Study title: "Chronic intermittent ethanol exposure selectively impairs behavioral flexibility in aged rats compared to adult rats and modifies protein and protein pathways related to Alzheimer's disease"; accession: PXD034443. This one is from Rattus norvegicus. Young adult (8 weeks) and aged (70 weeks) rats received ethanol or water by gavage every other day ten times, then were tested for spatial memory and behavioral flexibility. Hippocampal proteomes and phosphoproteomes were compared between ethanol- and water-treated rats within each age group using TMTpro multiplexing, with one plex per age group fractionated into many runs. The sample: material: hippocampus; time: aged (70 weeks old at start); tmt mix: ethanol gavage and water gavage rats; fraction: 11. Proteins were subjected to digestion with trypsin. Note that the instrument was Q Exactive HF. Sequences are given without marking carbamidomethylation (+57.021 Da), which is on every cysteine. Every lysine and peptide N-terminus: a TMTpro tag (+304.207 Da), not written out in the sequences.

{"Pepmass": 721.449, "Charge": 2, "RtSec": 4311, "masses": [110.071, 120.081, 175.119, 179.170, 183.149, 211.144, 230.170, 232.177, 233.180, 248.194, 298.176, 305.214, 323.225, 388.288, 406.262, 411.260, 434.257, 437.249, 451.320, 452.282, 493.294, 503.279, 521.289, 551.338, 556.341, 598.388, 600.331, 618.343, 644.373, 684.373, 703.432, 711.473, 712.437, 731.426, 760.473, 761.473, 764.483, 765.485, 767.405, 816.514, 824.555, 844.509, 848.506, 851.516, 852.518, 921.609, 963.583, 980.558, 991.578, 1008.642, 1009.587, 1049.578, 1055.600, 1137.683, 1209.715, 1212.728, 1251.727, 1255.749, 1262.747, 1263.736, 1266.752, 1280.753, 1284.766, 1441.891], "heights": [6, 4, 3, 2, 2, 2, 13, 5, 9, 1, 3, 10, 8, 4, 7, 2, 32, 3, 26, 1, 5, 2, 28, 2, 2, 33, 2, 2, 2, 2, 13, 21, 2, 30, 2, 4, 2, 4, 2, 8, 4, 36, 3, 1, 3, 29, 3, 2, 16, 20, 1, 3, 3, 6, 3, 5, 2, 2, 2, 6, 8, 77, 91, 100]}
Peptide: ESPLLFK (0.99)
PTMs: only the fixed ones; Formula: C56[13C]14H114N10[15N]4O17; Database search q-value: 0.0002; Source protein: Moesin (Msn, O35763); Residues: 73-79; Protein's organism: Rattus norvegicus; Precursor neutral mass: 1440.883 Da
Annotated peaks:
| m/z | ion |
|---|---|
| 120.08 | imm(F) |
| 183.15 | internal-PL-CO |
| 211.14 | internal-PL |
| 298.18 | internal-SPL |
| 305.21 | intact tag |
| 406.26 | a1 |
| 411.26 | internal-SPLL |
| 434.26 | b1 |
| 451.32 | y1 |
| 493.29 | a2 |
| 503.28 | b2-H2O |
| 521.29 | b2 |
| 598.39 | y2 |
| 600.33 | b3-H2O |
| 618.34 | b3 |
| 703.43 | a4 |
| 711.47 | y3 |
| 712.44 | precursor-H2O++ |
| 731.43 | b4 |
| 816.51 | a5 |
| 824.56 | y4 |
| 844.51 | b5 |
| 921.61 | y5 |
| 963.58 | a6 |
| 991.58 | b6 |
| 1008.64 | y6 |
| 1441.89 | precursor |